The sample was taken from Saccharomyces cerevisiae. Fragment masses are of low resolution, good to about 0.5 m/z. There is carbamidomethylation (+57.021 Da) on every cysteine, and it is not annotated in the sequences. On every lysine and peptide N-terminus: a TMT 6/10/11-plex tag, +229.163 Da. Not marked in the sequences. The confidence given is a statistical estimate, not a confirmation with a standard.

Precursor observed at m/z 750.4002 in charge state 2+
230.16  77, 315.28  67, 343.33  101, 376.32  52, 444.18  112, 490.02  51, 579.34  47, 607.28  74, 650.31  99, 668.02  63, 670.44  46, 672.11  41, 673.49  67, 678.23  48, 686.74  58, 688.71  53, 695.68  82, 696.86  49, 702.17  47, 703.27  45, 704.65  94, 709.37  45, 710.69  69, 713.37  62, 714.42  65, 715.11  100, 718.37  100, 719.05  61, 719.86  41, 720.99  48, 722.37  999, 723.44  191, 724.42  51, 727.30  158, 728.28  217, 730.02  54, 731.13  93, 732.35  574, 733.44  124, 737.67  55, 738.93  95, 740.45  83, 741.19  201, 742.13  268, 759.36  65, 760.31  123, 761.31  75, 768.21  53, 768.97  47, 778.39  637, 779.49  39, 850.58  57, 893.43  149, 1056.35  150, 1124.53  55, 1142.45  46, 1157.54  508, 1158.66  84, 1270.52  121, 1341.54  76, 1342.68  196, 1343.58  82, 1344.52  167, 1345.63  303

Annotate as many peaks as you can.
mz,ion
376.32,y1
650.31,y3
778.39,y4
893.43,y5
1056.35,y6
1157.54,y7
343.33,b1
444.18,b2
607.28,b3
722.37,b4
1124.53,b7
315.28,a1
741.19,parent-H2O 2+
742.13,parent-NH3 2+
723.44,b4 isotope
779.49,y4 isotope
1158.66,y7 isotope

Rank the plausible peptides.
ITYDQCNK, probability 99%

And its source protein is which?
Synchronized import protein 1 (SYO1, Q07395), residues 278 to 285.

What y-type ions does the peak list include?
y1, y3, y4, y5, y6 and y7.